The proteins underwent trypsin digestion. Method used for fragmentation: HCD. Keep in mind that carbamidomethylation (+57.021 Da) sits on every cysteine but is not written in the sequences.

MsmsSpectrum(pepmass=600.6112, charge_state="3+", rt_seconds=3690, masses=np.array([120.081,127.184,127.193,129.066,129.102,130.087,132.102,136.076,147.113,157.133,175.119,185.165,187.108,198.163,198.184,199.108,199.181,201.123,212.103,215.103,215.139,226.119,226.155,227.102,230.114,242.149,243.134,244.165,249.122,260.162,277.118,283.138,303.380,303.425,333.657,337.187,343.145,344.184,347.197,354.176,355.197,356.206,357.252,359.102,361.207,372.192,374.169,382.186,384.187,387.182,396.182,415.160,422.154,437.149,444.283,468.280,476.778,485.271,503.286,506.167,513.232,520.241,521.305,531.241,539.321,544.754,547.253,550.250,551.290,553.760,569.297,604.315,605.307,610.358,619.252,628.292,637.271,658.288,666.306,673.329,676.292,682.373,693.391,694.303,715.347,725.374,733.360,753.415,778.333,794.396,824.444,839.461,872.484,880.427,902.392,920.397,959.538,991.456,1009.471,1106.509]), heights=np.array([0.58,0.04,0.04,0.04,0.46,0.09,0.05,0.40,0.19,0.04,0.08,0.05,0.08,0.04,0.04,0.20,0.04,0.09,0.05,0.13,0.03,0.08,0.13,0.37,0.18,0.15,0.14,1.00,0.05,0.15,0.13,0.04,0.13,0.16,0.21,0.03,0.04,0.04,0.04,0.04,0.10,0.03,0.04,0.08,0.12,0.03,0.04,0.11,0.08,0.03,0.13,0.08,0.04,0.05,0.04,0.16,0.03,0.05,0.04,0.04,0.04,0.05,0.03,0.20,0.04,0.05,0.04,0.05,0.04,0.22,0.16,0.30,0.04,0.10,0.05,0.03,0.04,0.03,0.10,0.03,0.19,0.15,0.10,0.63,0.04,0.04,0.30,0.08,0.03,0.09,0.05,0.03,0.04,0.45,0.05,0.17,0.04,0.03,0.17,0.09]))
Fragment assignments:
147.113 y1 +K
244.165 y2 +P
357.252 y3 +I
444.283 y4 +S
604.315 y5 +C
733.360 y6 +E
880.427 y7 +F
1009.471 y8 +E
1106.509 y9 +P
553.760 y9++
531.241 b5
694.303 b6 +Y
396.182 b7++ +P
920.397 b8 +E
129.102 y1-H2O
130.087 y1-NH3
226.155 y2-H2O
715.347 y6-H2O
991.456 y8-H2O
544.754 y9-H2O++
384.187 b4-H2O
513.232 b5-H2O
676.292 b6-H2O
387.182 b7-H2O++
902.392 b8-H2O
666.306 a6
199.108 int(PE-CO)
201.123 int(SI)
227.102 int(PE)
249.122 int(EF-CO)
277.118 int(EF)
374.169 int(PEF)
422.154 int(EEY)
437.149 int(FEC)
550.250 int(KEEY)
120.081 imm F
136.076 imm Y
Assignment: GSKEEYPEFECSIPK (confidence 99%)
Molecular formula: C79H118N18O28S
Theoretical neutral mass: 1798.8084 Da
Precursor mass error: +1.9 ppm
Intensity explained: 62%
Backbone bonds with an ion: 10 of 14
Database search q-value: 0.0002
Precursor neutral mass: 1798.812 Da